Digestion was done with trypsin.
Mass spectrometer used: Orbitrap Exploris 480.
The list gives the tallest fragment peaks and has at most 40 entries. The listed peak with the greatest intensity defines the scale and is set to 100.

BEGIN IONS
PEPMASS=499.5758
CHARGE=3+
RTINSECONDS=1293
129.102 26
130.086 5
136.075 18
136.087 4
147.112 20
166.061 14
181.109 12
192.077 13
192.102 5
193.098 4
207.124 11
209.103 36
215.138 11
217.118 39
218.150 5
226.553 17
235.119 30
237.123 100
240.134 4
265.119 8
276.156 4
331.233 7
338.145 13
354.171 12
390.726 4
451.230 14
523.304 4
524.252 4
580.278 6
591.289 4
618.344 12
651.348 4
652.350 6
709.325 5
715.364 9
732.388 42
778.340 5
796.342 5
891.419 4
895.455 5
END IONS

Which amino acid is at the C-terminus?
Threonine, written T.

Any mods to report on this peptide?
No modifications to list.

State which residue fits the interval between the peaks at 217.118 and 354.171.
It works out to 137.053, which fits histidine (H) (residue mass 137.059).

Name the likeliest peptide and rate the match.
AHELEESIHPHPT
Probability correct: 0.99

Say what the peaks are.
y2 (217.12); y3 (354.17); b2 (209.10); b3 (338.15); b4 (451.23); b5 (580.28); b6 (709.33); b7 (796.34); b7-H2O (778.34); b8-H2O (891.42); a2 (181.11)

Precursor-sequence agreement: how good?
Calculation gives m/z 499.5758, hence an error of 0.0 ppm.

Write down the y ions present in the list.
y2 and y3.

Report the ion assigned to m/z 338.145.
Assignment for m/z 338.145: b3, i.e. the first 3 residues (AHE), charge 1+.

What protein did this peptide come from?
Dihydrolipoyl dehydrogenase (Ferpe_0825, H9UBP8), residues 424 to 436.